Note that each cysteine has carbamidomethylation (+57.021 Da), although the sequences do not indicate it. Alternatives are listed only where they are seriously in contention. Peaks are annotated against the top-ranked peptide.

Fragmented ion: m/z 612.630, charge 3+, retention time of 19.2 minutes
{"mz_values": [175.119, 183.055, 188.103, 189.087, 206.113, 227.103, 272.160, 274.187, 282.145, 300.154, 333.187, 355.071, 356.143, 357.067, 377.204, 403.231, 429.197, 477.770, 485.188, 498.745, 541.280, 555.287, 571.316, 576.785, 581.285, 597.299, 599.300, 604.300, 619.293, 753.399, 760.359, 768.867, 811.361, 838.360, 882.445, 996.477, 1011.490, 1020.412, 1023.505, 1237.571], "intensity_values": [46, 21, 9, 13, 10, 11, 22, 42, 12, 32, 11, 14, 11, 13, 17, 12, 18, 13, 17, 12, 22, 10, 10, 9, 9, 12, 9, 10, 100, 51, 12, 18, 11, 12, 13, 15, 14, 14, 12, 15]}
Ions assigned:
- 175.12: y1 +R
- 333.19: y3 +TG
- 753.40: y7
- 377.20: y7^2+
- 882.45: y8 +E
- 1011.49: y9 +E
- 1237.57: y11 +PE
- 619.29: y11^2+
- 768.87: y14^2+ +EGL
- 300.15: b2 +[Acetyl]-KE
- 429.20: b3 +E
- 599.30: b5 +GL
- 760.36: y14-17^2+
- 282.15: b2-18
- 581.29: b5-18
- 272.16: a2
- 227.10: internal PE
- 356.14: internal PEE
- 485.19: internal PEEE
First choice: [Acetyl]-KEEGLPEEEPSHVTGR, probability 99%
PTMs: acetylation on the N-terminus
Molecular formula: C77H122N22O30
Calculated monoisotopic mass: 1834.8697 Da
Matched intensity: 60%
Cleavages seen: 8 of 15
Protein match: Zinc finger protein 8 (ZNF8, P17098)
Residues: 109-124
Protein's organism: Homo sapiens
Residues the ladder does not order: K1-E2, G4-L5, P6-E7, P10-V13, T14-G15

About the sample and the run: Sample species: Homo sapiens. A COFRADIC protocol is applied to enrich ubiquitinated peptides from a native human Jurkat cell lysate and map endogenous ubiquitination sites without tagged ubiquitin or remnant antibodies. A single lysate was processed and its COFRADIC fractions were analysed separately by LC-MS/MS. Experimental condition: run type: fraction series; strain: Jurkat; material: cell lysate; extract: ubiquitinated peptides (COFRADIC enrichment); method: Q Exactive. enzyme=trypsin. Fragmentation by HCD.